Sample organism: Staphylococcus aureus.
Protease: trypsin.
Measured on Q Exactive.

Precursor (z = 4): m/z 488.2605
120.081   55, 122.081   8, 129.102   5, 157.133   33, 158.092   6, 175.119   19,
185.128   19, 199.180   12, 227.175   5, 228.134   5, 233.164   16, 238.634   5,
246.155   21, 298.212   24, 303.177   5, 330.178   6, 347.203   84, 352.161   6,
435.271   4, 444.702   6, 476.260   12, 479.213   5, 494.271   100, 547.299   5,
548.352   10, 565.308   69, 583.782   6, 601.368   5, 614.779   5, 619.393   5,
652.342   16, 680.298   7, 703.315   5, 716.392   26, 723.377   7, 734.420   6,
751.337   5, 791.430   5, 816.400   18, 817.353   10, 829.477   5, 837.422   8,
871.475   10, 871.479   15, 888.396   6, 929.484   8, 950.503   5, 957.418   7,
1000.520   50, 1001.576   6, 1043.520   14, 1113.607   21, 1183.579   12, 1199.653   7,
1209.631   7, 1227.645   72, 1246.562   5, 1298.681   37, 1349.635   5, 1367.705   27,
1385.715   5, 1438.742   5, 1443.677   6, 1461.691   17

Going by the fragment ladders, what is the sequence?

Since the precursor at m/z 488.2605 has charge 4+, its neutral mass is 1949.013 Da.

Here is the y series, read from the C-terminus and starting from water plus a proton (19.018):
y1 175.119: +156.101 = R
y2 246.155: +71.036 = A
y3 347.203: +101.048 = T
y4 494.271: +147.068 = F
y5 565.308: +71.037 = A
y6 652.342: +87.034 = S
y7 723.377: +71.035 = A
y8 837.422: +114.045 = N
y9 950.503: +113.081 = L/I
Delta mass, final y ion to intact peptide (MH+): 999.52 = an unassigned stretch

b ladder (N-terminus first), start = proton (1.007):
b2 185.128: +184.121 = a gap, perhaps A + L/I
b3 298.212: +113.084 = L/I
b5 548.352: +250.140 = a gap, perhaps H + L/I
b6 619.393: +71.041 = A
b7 734.420: +115.027 = D
b8 871.479: +137.059 = H
b9 1000.520: +129.041 = E
b10 1113.607: +113.087 = L/I
b11 1227.645: +114.038 = N
b12 1298.681: +71.036 = A
b13 1385.715: +87.034 = S

What the steps support is (184.121 Da)L(250.140 Da)ADHELNASAFTAR; they leave the rest open. Leu and Ile weigh the same, so both are written L.

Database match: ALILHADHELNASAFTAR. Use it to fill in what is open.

The gap of 184.121 is AL, calculated 184.121.
The gap of 250.140 is LH, calculated 250.143.
Calculated mass 1949.012 Da; observed 1949.013 Da.

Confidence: confident
Ions assigned: 494.271 is y(4), 347.203 is y(3), 1227.645 is b(11), 565.308 is y(5), 120.081 is F immonium, 1000.520 is b(9), 1298.681 is b(12), 157.133 is a(2), 1367.705 is b(13)-H2O, 298.212 is b(3), 246.155 is y(2), 1113.607 is b(10), 175.119 is y(1), 185.128 is b(2), 652.342 is y(6), 871.479 is b(8), 199.180 is LI-CO internal, 476.260 is y(4)-H2O, 548.352 is b(5), 837.422 is y(8), 1199.653 is a(11), 723.377 is y(7), 1209.631 is b(11)-H2O, 330.178 is y(3)-NH3, 158.092 is y(1)-NH3, 734.420 is b(7), 227.175 is LI internal, 228.134 is LN internal, 547.299 is y(5)-H2O, 619.393 is b(6), 1438.742 is b(14)-H2O, 950.503 is y(9), 1385.715 is b(13), 238.634 is y(4)-H2O 2+, 435.271 is ILHA internal